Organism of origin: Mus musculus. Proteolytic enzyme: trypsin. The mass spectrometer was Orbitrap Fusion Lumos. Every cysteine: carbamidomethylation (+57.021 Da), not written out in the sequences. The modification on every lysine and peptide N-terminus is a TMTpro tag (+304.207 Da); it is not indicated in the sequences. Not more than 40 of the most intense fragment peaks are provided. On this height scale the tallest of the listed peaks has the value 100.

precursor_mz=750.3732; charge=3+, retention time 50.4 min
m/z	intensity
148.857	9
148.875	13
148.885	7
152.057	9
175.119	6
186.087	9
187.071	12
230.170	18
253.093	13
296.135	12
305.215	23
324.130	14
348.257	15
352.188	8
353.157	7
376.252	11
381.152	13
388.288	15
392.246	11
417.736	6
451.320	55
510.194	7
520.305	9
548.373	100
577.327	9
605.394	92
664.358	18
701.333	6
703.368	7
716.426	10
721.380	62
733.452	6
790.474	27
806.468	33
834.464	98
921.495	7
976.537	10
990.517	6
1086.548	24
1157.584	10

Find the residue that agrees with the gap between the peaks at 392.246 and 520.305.
A difference of 128.059 is observed; it matches glutamine (Q), residue mass 128.059.

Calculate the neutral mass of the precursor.
(m/z − 1.00728) × 3 = 2248.098 Da.

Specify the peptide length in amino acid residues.
Its length is 18 residues.

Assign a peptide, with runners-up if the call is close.
SQGSGLSS[Phospho]GGAGEGQGPK 95%

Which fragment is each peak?
186.087 int. QG
187.071 int. GE
305.215 whole tag
392.246 b1
451.320 y1
520.305 b2
548.373 y2
577.327 b3
605.394 y3
664.358 b4
703.368 b5-H2O
716.426 y4-NH3
721.380 b5
733.452 y4
790.474 y5
806.468 a6
834.464 b6
921.495 b7
976.537 y7
990.517 b8-H3PO4

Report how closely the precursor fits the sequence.
By calculation the m/z is 750.3733, which means an error of -0.2 ppm.

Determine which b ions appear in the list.
b1, b2, b3, b4, b5, b6 and b7.

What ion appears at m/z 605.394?
That peak, m/z 605.394, is y3: the last 3 residues (GPK), charge 1+.